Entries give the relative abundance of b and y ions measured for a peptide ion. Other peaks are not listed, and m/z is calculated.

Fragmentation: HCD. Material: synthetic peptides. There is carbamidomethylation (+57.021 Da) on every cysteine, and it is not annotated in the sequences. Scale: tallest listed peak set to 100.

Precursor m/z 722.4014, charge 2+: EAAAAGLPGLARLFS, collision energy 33
201.087, 10 b2 / 253.118, 1 y2 / 272.124, 17 b3 / 343.161, 10 b4 / 414.198, 3 b5 /
430.753, 7 y8(2+) / 471.220, 11 b6 / 522.303, 2 y4 / 584.304, 5 b7 / 593.341, 4 y5 /
763.446, 4 y7 / 860.499, 100 y8 / 973.583, 5 y9 / 1030.604, 25 y10 / 1101.641, 13 y11 /
1172.679, 5 y12 / 1243.716, 2 y13

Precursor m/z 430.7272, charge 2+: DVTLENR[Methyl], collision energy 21
189.135, 2 y1 / 215.103, 35 b2 / 303.178, 7 y2 / 316.150, 12 b3 / 323.680, 20 y5(2+) /
432.220, 28 y3 / 545.304, 24 y4 / 646.352, 100 y5

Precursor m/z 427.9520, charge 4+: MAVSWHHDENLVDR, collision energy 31
175.119, 63 y1 / 203.085, 37 b2 / 290.146, 86 y2 / 302.153, 7 b3 / 389.214, 100 y3 /
499.239, 5 y8(2+) / 502.298, 14 y4 / 547.230, 13 b9(2+) / 567.768, 17 y9(2+) / 604.251, 30 b10(2+) /
616.341, 7 y5 / 660.808, 3 y10(2+) / 704.324, 17 y11(2+) / 745.384, 3 y6 / 997.470, 11 y8

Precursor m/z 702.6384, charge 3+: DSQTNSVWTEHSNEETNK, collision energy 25
147.113, 4 y1 / 203.066, 13 b2 / 261.156, 1 y2 / 331.125, 7 b3 / 362.203, 6 y3 /
432.173, 12 b4 / 479.715, 5 y8(2+) / 491.246, 3 y4 / 544.236, 3 y9(2+) / 546.215, 2 b5 /
594.760, 21 y10(2+) / 620.289, 2 y5 / 633.247, 2 b6 / 687.800, 50 y11(2+) / 734.332, 2 y6 /
737.334, 19 y12(2+) / 780.850, 34 y13(2+) / 821.364, 5 y7 / 837.871, 55 y14(2+) / 888.395, 100 y15(2+) /
952.424, 16 y16(2+) / 958.422, 5 y8 / 1188.513, 4 y10 / 1374.592, 2 y11

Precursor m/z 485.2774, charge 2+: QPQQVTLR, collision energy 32
175.119, 41 y1 / 226.119, 8 b2 / 288.203, 23 y2 / 354.177, 17 b3 / 389.251, 100 y3 /
421.248, 11 y7(2+) / 488.319, 74 y4 / 616.378, 62 y5 / 744.436, 95 y6 / 841.489, 6 y7